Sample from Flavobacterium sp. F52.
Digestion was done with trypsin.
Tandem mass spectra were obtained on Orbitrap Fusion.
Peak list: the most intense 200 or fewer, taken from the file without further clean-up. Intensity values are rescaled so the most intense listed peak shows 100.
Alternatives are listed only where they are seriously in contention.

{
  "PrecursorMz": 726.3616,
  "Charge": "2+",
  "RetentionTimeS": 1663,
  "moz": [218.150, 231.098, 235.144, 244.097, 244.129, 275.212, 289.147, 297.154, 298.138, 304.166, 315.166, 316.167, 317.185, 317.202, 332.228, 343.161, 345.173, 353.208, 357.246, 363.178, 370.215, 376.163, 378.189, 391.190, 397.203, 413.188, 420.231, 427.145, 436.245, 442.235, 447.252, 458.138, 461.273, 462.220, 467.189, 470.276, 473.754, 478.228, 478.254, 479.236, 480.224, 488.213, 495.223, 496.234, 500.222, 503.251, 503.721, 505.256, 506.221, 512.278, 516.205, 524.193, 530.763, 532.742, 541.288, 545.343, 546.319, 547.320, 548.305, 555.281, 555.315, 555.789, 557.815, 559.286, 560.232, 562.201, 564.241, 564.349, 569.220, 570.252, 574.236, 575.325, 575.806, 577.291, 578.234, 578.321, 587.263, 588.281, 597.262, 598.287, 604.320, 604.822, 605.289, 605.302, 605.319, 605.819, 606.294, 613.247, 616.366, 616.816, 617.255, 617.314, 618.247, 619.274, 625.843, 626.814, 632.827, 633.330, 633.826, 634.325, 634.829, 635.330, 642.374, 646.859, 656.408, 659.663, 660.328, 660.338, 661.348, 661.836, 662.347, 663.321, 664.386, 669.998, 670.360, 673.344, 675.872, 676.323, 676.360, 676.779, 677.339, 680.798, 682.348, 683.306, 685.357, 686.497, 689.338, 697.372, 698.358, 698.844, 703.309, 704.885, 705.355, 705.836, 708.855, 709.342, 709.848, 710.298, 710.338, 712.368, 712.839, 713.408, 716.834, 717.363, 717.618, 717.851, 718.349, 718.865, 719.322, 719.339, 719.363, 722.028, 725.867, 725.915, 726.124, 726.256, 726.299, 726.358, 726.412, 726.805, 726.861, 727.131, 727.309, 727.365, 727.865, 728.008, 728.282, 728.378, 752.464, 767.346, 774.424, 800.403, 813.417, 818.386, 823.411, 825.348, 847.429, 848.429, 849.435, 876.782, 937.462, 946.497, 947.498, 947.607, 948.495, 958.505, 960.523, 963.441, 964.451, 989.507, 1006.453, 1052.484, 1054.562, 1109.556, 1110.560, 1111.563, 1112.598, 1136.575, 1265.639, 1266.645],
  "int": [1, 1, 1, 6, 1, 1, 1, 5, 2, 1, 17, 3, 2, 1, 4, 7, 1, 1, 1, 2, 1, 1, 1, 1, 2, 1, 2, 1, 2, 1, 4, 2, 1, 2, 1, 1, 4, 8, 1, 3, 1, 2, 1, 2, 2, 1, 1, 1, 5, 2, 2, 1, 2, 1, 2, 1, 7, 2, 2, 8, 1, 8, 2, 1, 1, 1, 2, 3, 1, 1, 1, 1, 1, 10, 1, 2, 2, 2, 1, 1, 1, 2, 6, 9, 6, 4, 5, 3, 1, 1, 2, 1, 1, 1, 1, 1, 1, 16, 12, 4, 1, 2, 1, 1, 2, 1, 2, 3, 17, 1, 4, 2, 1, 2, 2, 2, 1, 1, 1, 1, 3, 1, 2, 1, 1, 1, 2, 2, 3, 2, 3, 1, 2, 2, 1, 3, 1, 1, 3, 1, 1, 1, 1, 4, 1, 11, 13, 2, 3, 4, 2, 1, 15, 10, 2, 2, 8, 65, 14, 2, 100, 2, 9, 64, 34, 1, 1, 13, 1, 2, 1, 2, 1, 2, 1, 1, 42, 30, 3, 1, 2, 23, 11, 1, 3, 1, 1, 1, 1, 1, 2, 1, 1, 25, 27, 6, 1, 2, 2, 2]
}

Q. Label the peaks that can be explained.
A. [(275.212, "y2"), (332.228, "y3"), (447.252, "y4"), (546.319, "y5"), (661.348, "y6"), (847.429, "y7"), (946.497, "y8"), (473.754, "y8^2"), (1109.556, "y9"), (555.281, "y9^2"), (604.822, "y10^2"), (1265.639, "y11"), (633.330, "y11^2"), (244.097, "b3"), (343.161, "b4"), (506.221, "b5"), (605.289, "b6"), (689.338, "y12-NH3^2"), (488.213, "b5-H2O"), (315.166, "a4"), (478.228, "a5"), (577.291, "a6"), (717.363, "parent-H2O^2"), (717.851, "parent-NH3^2"), (726.358, "parent^2"), (516.205, "WDVD internal"), (564.241, "YVWD internal"), (316.167, "a4 iso1"), (547.320, "y5 iso1"), (633.826, "y11^2 iso1"), (634.325, "y11^2 iso2"), (634.829, "y11^2 iso3"), (662.347, "y6 iso1"), (718.349, "parent-NH3^2 iso1"), (726.861, "parent^2 iso1"), (727.365, "parent^2 iso2"), (727.865, "parent^2 iso3"), (848.429, "y7 iso1"), (849.435, "y7 iso2"), (947.498, "y8 iso1"), (948.495, "y8 iso2"), (1110.560, "y9 iso1"), (1111.563, "y9 iso2"), (1266.645, "y11 iso1")]

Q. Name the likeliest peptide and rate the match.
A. GEGVYVWDVDGKK, almost certain

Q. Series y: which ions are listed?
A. y2, y3, y4, y5, y6, y7, y8, y9, y10 and y11.

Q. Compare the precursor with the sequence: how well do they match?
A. Referenced to the computed m/z of 726.3619, the error is -0.4 ppm.

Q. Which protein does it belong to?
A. ornithine aminotransferase (SAMN02927916_2659, A0ABY0LT65, Flavobacterium anhuiense), residues 37 to 49; number of other genes with the same peptide: 1.

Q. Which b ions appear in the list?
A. b3, b4, b5 and b6.